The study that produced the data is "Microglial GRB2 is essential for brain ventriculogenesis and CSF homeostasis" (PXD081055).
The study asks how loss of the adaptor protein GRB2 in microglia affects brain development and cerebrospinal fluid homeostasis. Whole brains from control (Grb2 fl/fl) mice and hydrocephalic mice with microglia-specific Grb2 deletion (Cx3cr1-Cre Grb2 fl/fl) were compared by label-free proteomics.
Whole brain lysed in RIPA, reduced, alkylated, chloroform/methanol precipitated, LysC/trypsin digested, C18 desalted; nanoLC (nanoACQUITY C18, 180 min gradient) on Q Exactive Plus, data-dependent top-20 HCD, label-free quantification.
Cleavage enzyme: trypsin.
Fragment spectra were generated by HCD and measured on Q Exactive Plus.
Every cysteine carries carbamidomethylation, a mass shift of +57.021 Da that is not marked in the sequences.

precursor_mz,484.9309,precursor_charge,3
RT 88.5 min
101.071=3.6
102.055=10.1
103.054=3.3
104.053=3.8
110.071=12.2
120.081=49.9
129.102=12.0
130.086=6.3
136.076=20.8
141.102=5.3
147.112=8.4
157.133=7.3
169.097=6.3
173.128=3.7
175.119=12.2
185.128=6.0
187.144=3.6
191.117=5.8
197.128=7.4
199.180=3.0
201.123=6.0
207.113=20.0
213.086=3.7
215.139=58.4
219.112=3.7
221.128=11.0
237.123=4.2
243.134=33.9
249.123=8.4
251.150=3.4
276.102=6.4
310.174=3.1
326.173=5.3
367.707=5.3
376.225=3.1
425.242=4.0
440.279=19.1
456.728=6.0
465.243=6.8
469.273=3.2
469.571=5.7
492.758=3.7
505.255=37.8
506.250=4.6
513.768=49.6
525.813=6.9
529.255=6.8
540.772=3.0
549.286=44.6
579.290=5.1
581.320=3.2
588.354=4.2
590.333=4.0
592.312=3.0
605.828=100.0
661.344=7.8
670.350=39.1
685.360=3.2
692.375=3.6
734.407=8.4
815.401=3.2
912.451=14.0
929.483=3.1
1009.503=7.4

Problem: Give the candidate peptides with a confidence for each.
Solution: LEIAPPFRPRPC
Reliability: 0.99
Alternatives: none found

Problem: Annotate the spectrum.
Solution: 276.102 is y2, 529.255 is y4, 685.360 is y5, 929.483 is y7, 465.243 is y7^2, 513.768 is y8^2, 549.286 is y9^2, 605.828 is y10^2, 670.350 is y11^2, 243.134 is b2, 815.401 is y6-NH3, 912.451 is y7-NH3, 456.728 is y7-NH3^2, 1009.503 is y8-NH3, 505.255 is y8-NH3^2, 540.772 is y9-NH3^2, 661.344 is y11-H2O^2, 215.139 is a2, 141.102 is int(AP-CO), 157.133 is int(IA-CO), 169.097 is int(AP), 185.128 is int(IA), 102.055 is imm E, 120.081 is imm F

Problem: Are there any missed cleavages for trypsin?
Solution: No missed cleavages.

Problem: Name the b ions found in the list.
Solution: b2.

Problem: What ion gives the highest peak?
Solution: That peak, m/z 605.828, is y10^2: the last 10 residues (IAPPFRPRPC), charge 2+.

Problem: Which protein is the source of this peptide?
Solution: Protein kinase C gamma type (Prkcg, P63318), residues 625 to 636.